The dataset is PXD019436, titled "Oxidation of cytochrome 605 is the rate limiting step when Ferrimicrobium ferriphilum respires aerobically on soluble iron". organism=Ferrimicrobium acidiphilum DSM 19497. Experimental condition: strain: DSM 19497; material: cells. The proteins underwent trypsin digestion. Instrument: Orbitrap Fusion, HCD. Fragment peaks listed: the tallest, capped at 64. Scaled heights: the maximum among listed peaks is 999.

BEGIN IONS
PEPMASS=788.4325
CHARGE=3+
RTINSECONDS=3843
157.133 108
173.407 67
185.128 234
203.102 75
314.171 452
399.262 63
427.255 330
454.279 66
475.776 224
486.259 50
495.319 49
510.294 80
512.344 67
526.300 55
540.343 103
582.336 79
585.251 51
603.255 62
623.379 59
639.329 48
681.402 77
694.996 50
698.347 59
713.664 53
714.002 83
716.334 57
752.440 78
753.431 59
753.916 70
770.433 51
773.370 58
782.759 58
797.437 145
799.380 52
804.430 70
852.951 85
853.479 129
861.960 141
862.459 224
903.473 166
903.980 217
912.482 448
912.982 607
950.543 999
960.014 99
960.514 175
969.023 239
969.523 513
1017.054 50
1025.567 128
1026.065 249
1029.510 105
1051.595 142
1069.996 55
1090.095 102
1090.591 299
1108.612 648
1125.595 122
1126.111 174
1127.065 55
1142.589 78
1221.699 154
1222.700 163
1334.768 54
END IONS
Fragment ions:
157.133,a2
185.128,b2
314.171,b3
399.262,a4
427.255,b4
454.279,y4
475.776,y9++
512.344,a5
526.300,y10++
540.343,b5
582.336,y5
623.379,b6-H2O
681.402,y6
752.440,y7
753.916,y15++
770.433,b7
782.759,parent-NH3+++
797.437,y16++
852.951,y17-H2O++
853.479,y8
861.960,y17++
862.459,y17++ iso1
903.473,y18-H2O++
903.980,y18-NH3++
912.482,y18++
912.982,y18++ iso1
950.543,y9
960.014,y19-H2O++
960.514,y19-NH3++
969.023,y19++
969.523,y19++ iso1
1017.054,y20-NH3++
1025.567,y20++
1026.065,y20++ iso1
1029.510,b10
1051.595,y10
1090.095,y21++
1090.591,y11-H2O
1108.612,y11
1125.595,y22++
1142.589,b11
1221.699,y12
1222.700,y12 iso1
1334.768,y13
ID: IAELLTESGDLLGTPTAVQHAVK (99%)
Formula: C104H175N27O35
Calculated monoisotopic mass: 2362.2744 Da
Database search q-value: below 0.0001
Species: Ferrimicrobium acidiphilum
Neutral mass: 2362.276 Da
Stretches of unproven order: G9-D10, H20-K23